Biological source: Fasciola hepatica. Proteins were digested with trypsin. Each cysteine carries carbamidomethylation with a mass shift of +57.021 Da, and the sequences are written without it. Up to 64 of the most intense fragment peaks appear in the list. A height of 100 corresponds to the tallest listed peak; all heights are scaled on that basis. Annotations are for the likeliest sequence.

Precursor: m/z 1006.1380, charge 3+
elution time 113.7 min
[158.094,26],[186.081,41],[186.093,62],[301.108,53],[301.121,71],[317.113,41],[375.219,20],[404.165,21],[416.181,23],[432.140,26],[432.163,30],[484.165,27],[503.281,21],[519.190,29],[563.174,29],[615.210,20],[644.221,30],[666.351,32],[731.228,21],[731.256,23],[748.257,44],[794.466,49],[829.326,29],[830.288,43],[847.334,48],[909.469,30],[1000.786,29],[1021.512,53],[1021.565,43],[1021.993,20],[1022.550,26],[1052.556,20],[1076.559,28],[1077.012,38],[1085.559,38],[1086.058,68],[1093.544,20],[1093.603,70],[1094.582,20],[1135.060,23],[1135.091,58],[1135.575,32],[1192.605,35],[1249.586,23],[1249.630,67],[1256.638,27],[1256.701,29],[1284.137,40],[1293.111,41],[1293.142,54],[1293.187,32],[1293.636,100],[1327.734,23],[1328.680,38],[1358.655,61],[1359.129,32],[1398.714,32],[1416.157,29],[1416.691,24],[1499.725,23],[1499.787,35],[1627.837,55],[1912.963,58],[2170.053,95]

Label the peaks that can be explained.
y3 +VEK (375.219); y4 +Q (503.281); y5 +Y (666.351); y7 +DK (909.469); y8 +L (1022.550); y9 +A (1093.603); y10 +Y (1256.638); y12 +AA (1398.714); y13 +T (1499.787); y14 +Q (1627.837); y17 +DAV (1912.963); y18(2+) +E (1021.512); y19 +Q (2170.053); y20(2+) +V (1135.060); y21(2+) +D (1192.605); y22(2+) +N (1249.586); y23(2+) +S (1293.111); y24(2+) +M (1358.655); y25(2+) +D (1416.157); b4 (432.163); b5 +S (519.190); b7 +ND (748.257); b8 +V (847.334); y9-NH3 (1076.559); y19-NH3(2+) (1077.012); y23-H2O(2+) (1284.137); b6-H2O (615.210); b7-NH3 (731.228); b8-H2O (829.326); b8-NH3 (830.288); a2 (158.094); internal-SNDV (416.181)

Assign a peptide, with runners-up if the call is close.
1. NADMSNDVQEDAVQTAAYALDKYQVEK 99%

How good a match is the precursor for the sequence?
The m/z calculates to 1006.1329, so the error is +5.1 ppm.

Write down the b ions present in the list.
b4, b5, b7 and b8.

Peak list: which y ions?
y3, y4, y5, y7, y8, y9, y10, y12, y13, y14, y17, y18, y19, y20, y21, y22, y23, y24 and y25.

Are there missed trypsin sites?
The count is 1, after K22.